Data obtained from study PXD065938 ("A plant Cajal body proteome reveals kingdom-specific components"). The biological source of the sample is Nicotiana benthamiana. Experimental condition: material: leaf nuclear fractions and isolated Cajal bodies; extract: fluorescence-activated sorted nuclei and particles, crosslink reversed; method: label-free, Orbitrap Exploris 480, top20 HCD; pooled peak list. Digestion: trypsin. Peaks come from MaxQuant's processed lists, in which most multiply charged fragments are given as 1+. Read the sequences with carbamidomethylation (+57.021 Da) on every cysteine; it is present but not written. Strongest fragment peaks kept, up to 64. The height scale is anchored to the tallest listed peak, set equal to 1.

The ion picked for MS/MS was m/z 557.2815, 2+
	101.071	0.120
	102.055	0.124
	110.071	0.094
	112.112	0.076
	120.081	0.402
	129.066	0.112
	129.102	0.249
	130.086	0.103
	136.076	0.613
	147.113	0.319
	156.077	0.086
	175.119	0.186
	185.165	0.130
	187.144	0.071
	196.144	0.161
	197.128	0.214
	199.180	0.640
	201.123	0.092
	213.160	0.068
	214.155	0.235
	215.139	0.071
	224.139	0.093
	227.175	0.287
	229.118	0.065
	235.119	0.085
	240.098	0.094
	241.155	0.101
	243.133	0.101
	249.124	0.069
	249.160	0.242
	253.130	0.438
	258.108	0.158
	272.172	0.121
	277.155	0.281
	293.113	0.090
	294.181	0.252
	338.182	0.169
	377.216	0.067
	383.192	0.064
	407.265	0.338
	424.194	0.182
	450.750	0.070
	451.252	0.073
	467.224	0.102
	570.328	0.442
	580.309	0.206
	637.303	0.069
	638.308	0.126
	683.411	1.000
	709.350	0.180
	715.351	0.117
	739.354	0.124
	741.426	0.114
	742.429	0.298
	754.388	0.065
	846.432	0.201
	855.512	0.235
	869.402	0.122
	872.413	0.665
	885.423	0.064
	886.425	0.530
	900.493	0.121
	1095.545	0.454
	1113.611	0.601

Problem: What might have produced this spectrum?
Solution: QIYELEYR
Match confidence: confident, 99%
Also possible: n/a

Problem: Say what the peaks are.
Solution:
101.071 a1
102.055 E immonium
136.076 Y immonium
175.119 y1
214.155 a2
224.139 b2-H2O
338.182 y2
377.216 a3
467.224 y3
580.309 y4
709.350 y5
872.413 y6

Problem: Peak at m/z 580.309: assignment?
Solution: The signal at m/z 580.309 corresponds to y4, namely the last 4 residues (LEYR), charge 1+.